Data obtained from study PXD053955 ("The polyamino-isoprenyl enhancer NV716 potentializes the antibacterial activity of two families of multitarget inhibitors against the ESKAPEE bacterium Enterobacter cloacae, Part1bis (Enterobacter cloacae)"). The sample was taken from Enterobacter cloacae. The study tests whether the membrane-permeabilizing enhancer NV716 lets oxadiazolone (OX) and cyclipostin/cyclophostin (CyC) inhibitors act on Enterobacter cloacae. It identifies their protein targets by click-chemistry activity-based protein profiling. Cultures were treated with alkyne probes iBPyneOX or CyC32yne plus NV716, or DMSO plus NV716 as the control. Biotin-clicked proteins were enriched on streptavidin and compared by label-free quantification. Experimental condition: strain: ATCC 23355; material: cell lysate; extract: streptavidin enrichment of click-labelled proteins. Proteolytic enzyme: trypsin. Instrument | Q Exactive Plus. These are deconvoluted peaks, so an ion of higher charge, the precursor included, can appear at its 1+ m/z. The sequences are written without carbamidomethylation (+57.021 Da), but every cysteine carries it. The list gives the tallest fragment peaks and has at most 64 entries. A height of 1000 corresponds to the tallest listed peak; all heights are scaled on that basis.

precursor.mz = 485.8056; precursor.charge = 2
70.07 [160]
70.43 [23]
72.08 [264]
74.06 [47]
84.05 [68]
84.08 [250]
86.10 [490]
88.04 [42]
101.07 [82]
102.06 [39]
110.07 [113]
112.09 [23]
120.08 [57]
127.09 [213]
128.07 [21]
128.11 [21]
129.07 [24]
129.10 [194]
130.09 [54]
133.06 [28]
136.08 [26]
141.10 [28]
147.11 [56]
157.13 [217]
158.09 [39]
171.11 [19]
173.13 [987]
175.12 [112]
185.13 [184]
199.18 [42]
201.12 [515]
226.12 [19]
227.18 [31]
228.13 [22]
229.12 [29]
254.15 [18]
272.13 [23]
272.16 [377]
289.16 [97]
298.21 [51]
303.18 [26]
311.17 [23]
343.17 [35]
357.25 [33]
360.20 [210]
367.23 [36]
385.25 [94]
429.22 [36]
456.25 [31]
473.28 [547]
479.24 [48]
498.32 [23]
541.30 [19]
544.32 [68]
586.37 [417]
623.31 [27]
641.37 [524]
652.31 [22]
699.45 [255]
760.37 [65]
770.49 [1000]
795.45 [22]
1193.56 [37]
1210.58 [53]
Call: TVALILAGGR (near certain, 99%)
Modified residues: none | Molecular formula: C43H79N13O12 | Monoisotopic mass: 969.5971 Da | Intensity explained: 72% | Bonds covered: 7 of 9 | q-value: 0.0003 | Order not shown by the fragments: T1-V2
Marked peaks: y1 +R = 175.12, y3 +GG = 289.16, y4 +A = 360.20, y5 +L = 473.28, y6 +I = 586.37, y7 +L = 699.45, y8 +A = 770.49, b2 +TV = 201.12, b3 +A = 272.16, b4 +L = 385.25, b5 +I = 498.32, y1-NH3 = 158.09, y3-NH3 = 272.13, y4-NH3 = 343.17, y5-NH3 = 456.25, b3-H2O = 254.15, b4-H2O = 367.23, a1 = 74.06, a2 = 173.13, a4 = 357.25, int. AG-CO = 101.07, int. AG = 129.07, int. AL-CO = 157.13, int. VA = 171.11, int. AL = 185.13, int. LI-CO = 199.18, int. LI = 227.18, int. ALI = 298.21, V immonium = 72.08, L/I immonium = 86.10, R-NH3 immonium = 112.09